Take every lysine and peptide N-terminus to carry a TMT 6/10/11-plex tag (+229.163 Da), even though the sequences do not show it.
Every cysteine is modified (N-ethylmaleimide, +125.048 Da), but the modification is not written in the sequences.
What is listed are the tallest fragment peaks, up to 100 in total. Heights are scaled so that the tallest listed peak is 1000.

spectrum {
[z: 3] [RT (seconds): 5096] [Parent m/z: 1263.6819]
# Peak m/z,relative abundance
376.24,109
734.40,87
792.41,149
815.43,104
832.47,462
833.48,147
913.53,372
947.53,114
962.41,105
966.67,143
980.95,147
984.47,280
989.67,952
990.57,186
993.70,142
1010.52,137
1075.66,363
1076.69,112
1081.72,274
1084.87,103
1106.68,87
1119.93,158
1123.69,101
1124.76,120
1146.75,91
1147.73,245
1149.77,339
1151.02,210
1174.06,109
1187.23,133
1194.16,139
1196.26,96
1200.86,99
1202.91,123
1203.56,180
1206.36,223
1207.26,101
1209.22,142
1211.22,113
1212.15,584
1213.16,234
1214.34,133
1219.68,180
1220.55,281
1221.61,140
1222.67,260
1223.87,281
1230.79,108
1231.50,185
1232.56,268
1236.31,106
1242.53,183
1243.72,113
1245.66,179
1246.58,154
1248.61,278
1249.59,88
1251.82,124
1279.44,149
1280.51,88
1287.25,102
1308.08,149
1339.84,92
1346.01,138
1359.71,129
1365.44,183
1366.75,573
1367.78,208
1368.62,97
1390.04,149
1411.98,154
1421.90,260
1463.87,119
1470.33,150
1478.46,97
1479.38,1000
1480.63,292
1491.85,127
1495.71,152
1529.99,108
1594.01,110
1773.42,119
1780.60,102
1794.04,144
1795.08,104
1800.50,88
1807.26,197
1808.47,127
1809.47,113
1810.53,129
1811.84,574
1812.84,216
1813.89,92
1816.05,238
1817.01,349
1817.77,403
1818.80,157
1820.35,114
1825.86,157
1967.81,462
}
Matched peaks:
376.24,y1
832.47,y5
947.53,y6
1231.50,y9
1491.85,y11
989.67,y13^2
1075.66,y15^2
1147.73,y17^2
1212.15,y18^2
1390.04,y21^2
1463.87,y22^2
734.40,b2
1010.52,b4
1123.69,b5
1251.82,b6
1366.75,b7
1495.71,b8
1811.84,b12
1149.77,b14^2
1308.08,b17^2
1365.44,b18^2
1421.90,b19^2
1479.38,b20^2
815.43,y5-NH3
1106.68,b5-NH3
833.48,y5+i
1367.78,b7+i
1812.84,b12+i
Peptide candidates:
  KFEFIQDESGGDKEFLGNLDNNS[Formyl]LK | 85%
  other | 15%
PTMs: formylation on S23; Monoisotopic mass: 3788.0080 Da; Error: +4.2 ppm; Matched intensity: 40%; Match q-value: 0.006; Observed mass: 3788.024 Da; Order taken from the database: K1-F2, S9-G10, G11-D12, K13-E14, F15-L16, N21-L24

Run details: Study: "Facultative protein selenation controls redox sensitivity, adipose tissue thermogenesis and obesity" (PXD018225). Sampled organism(s): Mus musculus. Protein digestion was performed with trypsin. The instrument was LTQ Orbitrap Velos, and the fragmentation method was CID. Expect fragment mass errors of up to 0.5 m/z.